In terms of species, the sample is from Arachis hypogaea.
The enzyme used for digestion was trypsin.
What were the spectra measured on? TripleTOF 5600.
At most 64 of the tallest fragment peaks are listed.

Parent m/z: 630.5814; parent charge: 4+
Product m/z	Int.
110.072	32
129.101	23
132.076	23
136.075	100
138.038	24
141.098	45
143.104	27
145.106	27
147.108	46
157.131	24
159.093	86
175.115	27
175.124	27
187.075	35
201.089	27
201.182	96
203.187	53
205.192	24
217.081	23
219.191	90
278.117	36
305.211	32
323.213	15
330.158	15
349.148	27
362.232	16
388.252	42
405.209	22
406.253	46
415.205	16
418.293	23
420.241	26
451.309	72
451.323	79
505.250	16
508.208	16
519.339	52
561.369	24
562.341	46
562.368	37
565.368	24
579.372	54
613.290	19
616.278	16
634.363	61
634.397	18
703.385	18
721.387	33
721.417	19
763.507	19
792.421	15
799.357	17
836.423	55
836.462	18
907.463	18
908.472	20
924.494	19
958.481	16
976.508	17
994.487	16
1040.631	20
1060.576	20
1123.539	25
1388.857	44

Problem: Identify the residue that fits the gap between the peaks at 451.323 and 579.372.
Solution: The spacing comes out at 128.049. That corresponds to glutamine (Q), residue mass 128.059.

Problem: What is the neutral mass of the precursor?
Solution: 2518.296 Da [(m/z − 1.00728) × 4].

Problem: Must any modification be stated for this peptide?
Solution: Yes, the peptide bears an iTRAQ 8-plex tag on the N-terminus, deamidation on N5 and an iTRAQ 8-plex tag on K18.

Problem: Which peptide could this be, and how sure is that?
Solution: [iTRAQ8plex]-TIDSN[Deamidated]ASEAEGVYNALQK[iTRAQ8plex]
ID confidence: very strong

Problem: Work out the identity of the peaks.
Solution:
  136.08 immonium Y
  305.21 cleaved tag
  349.15 YNA internal
  406.25 b(1)
  451.32 y(1)
  519.34 b(2)
  562.34 y(2)-NH3
  579.37 y(2)
  634.36 b(3)
  703.39 b(4)-H2O
  721.42 b(4)
  763.51 y(4)
  836.42 b(5)
  907.46 b(6)
  908.47 b(6) iso1
  976.51 b(7)-H2O
  994.49 b(7)
  1123.54 b(8)

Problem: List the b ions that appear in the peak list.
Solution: b1, b2, b3, b4, b5, b6, b7 and b8.

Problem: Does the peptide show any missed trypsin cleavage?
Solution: It has none.

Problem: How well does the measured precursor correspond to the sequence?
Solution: The deviation from the calculated m/z of 630.5826 is -1.9 ppm.